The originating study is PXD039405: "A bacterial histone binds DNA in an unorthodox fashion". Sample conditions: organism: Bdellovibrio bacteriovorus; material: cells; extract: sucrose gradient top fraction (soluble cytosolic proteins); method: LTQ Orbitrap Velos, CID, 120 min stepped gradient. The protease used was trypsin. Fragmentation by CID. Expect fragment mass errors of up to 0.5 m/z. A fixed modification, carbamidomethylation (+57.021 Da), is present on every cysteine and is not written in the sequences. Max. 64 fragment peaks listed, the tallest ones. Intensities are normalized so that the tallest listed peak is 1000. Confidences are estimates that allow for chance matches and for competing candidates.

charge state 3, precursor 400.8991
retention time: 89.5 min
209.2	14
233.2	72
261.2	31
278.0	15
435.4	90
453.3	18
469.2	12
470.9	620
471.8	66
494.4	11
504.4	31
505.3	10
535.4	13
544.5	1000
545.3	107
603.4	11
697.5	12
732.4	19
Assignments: 233.2 -> a_2, 435.4 -> y_7(2+), 470.9 -> y_8(2+), 504.4 -> y_4, 505.3 -> y_4 iso1, 544.5 -> y_9(2+), 603.4 -> y_5, 697.5 -> b_6, 732.4 -> y_6
Rank 1: IFAHEVLLMK, probability 99%
Modifications: none | Theoretical neutral mass: 1199.6737 Da | Explained intensity: 87% | Cleavages seen: 6 of 9 | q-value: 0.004 | Source protein: PilT twitching motility protein PilT (pilT, Q6MMW3) | Location: 270-279 | Observed mass: 1199.675 Da | Order not fixed by the main ion series: L7-K10